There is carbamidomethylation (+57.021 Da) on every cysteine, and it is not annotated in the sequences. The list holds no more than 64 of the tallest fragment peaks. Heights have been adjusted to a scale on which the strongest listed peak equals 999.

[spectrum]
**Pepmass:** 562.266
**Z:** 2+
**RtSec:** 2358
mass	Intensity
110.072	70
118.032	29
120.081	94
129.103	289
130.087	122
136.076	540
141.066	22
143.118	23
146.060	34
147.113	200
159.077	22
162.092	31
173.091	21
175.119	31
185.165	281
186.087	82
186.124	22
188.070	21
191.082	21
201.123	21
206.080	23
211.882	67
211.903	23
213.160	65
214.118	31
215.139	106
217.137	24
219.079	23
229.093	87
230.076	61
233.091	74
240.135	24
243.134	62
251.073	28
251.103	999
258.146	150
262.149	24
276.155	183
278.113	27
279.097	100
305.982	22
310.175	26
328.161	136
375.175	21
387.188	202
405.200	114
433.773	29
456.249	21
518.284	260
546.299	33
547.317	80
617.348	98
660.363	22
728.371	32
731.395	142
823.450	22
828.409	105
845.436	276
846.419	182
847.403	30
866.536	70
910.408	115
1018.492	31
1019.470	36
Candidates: {"DYNNVLEEK": "secure, 99%"}
Modifications: none; Elemental formula: C48H74N12O19; Source protein: Nuclease SbcCD subunit C (sbcC, Q18AP3); Taxon: Clostridioides difficile; Residues whose order the peaks leave open: D1-Y2
Labelled peaks: 147.113 y1 +K, 276.155 y2 +E, 405.200 y3 +E, 518.284 y4 +L, 617.348 y5 +V, 731.395 y6 +N, 845.436 y7 +N, 279.097 b2 +DY, 129.103 y1-18, 130.087 y1-17, 258.146 y2-18, 387.188 y3-18, 828.409 y7-17, 251.103 a2, 185.165 internal VL-28, 186.124 internal NV-28, 213.160 internal VL, 214.118 internal NV, 215.139 internal LE-28, 229.093 internal NN, 243.134 internal LE, 278.113 internal YN, 328.161 internal NNV, 456.249 internal NVLE, 136.076 imm(Y)

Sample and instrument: The sample derives from Clostridioides difficile 630. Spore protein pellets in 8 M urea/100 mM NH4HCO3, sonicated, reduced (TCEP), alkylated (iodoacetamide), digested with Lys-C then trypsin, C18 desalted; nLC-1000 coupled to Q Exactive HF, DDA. Experimental condition: strain: 630; material: spores; extract: total spore proteins, urea 8 M. Digested with trypsin. The fragmentation method was HCD, and the measurements were made on Q Exactive HF.